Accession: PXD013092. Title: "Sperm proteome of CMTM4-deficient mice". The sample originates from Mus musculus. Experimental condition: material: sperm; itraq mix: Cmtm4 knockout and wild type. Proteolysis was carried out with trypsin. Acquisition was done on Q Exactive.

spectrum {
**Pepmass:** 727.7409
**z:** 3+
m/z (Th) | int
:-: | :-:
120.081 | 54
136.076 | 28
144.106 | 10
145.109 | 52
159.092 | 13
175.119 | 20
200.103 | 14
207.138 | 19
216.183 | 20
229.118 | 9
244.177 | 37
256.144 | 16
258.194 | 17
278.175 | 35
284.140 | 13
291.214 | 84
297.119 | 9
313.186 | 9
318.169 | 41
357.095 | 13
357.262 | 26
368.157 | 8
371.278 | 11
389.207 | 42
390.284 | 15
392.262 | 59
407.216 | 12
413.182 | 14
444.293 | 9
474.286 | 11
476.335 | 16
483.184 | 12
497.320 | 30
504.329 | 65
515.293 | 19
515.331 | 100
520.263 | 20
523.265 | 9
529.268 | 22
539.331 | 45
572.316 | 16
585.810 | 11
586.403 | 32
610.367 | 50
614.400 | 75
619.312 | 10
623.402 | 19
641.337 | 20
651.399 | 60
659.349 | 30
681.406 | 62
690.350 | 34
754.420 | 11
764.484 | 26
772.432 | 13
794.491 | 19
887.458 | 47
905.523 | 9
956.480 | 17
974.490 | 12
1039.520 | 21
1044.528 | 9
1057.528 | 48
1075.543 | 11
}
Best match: [iTRAQ4plex]-ELQGSLDSTLAQLAAFTK[iTRAQ4plex]
Probability: 0.99
Other candidates: none
Chemical formula: C91[13C]6H161N23[15N]2O31
Error: +3.5 ppm
Bonds covered: 13 of 17
Protein match: Golgb1 protein (Golgb1, B2RWW2)
Location: 2163-2180
Neutral mass: 2180.201 Da
Matched peaks:
120.081 imm. F
145.109 cleaved tag
291.214 y1
313.186 internal-LAQ
392.262 y2
515.293 b3
539.331 y3
572.316 b4
610.367 y4
641.337 b5-H2O
659.349 b5
681.406 y5
754.420 b6-H2O
772.432 b6
794.491 y6
887.458 b7
905.523 y7-NH3
956.480 b8-H2O
974.490 b8
1057.528 b9-H2O
1075.543 b9